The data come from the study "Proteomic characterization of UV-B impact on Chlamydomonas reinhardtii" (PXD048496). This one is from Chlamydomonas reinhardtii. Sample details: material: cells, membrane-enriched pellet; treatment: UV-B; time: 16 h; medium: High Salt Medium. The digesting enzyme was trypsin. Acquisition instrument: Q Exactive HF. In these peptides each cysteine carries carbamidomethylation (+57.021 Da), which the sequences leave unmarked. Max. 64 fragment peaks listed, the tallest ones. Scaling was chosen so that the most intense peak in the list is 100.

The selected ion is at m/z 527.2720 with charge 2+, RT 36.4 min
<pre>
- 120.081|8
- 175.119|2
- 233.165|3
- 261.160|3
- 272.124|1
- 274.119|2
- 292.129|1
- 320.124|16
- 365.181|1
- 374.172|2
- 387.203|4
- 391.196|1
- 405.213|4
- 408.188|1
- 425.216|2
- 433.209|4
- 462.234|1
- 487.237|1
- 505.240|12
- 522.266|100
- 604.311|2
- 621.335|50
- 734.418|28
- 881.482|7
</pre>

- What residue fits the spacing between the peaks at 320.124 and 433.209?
  Gap: 113.085 | Match: leucine or isoleucine (L/I) | Residue mass: 113.084

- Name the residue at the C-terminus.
  R (arginine).

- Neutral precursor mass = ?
  Neutral mass: 1052.529 Da; formula: (m/z − 1.00728) × 2.

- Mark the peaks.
  120.081 (imm F); 175.119 (y1); 233.165 (int(FL-28)); 261.160 (int(FL)); 292.129 (a3); 320.124 (b3); 405.213 (a4); 408.188 (y3-17); 425.216 (y3); 433.209 (b4); 505.240 (y4-17); 522.266 (y4); 604.311 (y5-17); 621.335 (y5); 734.418 (y6); 881.482 (y7)

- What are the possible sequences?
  {"GDFLVPSYR": "99%"}